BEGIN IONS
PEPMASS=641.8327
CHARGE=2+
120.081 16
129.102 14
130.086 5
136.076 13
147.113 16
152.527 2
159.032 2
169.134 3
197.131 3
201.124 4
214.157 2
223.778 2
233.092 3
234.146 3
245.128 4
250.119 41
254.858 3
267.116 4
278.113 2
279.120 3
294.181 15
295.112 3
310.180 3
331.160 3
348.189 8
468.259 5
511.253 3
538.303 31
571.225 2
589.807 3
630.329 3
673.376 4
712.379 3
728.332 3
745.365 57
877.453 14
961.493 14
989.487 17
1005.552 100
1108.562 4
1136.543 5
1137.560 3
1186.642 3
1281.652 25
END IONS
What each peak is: y8 at 1005.55 | b6 at 745.37 | a2 at 250.12 | y4 at 538.30 | b8 at 989.49 | y1 at 147.11 | immonium F at 120.08 | y2 at 294.18 | a8 at 961.49 | y1-H2O at 129.10 | immonium Y at 136.08 | y1-NH3 at 130.09 | b9 at 1136.54 | internal PVRD at 468.26 | internal PF at 245.13 | a9 at 1108.56 | internal PVRDPF at 712.38 | b6-NH3 at 728.33 | internal PV-CO at 169.13 | b5 at 630.33 | internal PV at 197.13 | b2 at 278.11
Match: NYPVRDPFFK
Certainty: 99%
Formula: C62H87N15O15
Precursor mass error: +0.2 ppm
Explained intensity: 79%
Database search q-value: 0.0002
Precursor neutral mass: 1281.651 Da
Order not shown by the fragments: N1-Y2, P3-R5, P7-F8

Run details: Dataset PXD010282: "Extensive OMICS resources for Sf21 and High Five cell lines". Species in the dataset: Spodoptera frugiperda and Trichoplusia ni. Recorded for this sample: strain: High Five; material: cells; extract: tryptic peptides, high pH reversed-phase prefractionated; method: MaxQuant Andromeda peak list, HCD FTMS. Protein digestion was performed with trypsin. Fragments with a clear isotope pattern were recalculated as singly charged ions.